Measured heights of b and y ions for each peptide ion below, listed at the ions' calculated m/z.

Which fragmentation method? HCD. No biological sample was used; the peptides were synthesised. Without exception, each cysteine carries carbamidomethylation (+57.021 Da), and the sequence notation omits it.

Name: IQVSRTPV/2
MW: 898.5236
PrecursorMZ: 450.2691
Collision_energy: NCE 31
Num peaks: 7
118.086 80 y1+
242.150 110 b2+
280.164 10 y5++
559.320 90 y5+
658.388 999 y6+
782.452 20 b7+
786.447 20 y7+

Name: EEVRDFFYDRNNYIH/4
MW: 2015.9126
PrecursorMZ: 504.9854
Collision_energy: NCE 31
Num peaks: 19
156.077 999 y1+
259.092 20 b2+
269.161 90 y2+
365.505 20 y8+++
408.709 80 y6++
414.528 20 y9+++
432.224 20 y3+
466.223 240 y7++
547.754 789 y8++
553.927 210 y12+++
586.950 160 y13+++
621.289 360 y9++
629.289 20 b5+
629.964 70 y14+++
694.823 20 y10++
776.357 70 b6+
793.355 20 b12++
931.438 10 y7+
1086.489 100 b8+

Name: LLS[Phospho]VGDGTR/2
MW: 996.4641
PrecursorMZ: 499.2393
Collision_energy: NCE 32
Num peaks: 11
175.119 60 y1+
227.175 240 b2+
276.167 10 y2+
333.188 460 y3+
394.174 40 b3+
442.697 20 y8++
448.215 90 y4+
505.237 999 y5+
604.305 360 y6+
771.303 300 y7+
884.387 20 y8+

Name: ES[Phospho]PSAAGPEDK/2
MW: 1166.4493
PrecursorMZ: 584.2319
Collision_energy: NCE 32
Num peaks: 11
147.113 100 y1+
262.140 240 y2+
297.048 110 b2+
391.182 40 y3+
436.211 220 y9++
488.235 250 y4+
545.257 999 y5+
616.294 869 y6+
687.331 440 y7+
774.363 549 y8+
871.416 330 y9+

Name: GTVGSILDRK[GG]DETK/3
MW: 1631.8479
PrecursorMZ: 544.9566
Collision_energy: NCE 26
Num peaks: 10
147.113 10 y1+
159.076 80 b2+
248.160 30 y2+
315.166 10 b4+
503.252 10 y7++
559.794 50 y8++
616.336 50 y9++
659.852 150 y10++
688.362 999 y11++
737.897 579 y12++